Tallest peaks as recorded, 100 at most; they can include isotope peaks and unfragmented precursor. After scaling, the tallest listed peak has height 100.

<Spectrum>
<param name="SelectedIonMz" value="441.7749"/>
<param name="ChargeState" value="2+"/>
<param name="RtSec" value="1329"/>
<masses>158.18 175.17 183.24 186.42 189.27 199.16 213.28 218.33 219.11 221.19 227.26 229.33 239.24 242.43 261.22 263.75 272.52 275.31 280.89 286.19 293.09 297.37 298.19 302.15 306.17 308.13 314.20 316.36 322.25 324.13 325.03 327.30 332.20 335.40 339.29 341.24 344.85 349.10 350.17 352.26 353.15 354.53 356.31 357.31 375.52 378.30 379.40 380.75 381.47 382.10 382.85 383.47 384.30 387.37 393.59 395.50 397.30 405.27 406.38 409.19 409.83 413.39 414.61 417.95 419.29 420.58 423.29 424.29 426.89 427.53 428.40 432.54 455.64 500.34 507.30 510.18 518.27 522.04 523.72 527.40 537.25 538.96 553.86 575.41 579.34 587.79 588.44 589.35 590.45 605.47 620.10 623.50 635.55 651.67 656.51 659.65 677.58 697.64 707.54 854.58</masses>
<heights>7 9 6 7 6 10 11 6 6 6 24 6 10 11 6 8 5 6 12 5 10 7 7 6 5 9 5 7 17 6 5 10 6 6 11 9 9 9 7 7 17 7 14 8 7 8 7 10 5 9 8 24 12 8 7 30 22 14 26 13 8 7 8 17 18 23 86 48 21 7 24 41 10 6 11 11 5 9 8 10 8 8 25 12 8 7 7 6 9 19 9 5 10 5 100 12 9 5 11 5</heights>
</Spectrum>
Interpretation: ILEVPVGR (tentative)
Interpreted peaks:
y1-NH3 158.18
y1 175.17
a2 199.16
b2 227.26
b3 356.31
y4 428.40
prec-H2O++ 432.54
y5 527.40
y6 656.51

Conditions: Digested with trypsin. For these measurements the instrument was LTQ Orbitrap and fragmentation was done by CID. Fragment m/z values are accurate only to about 0.5.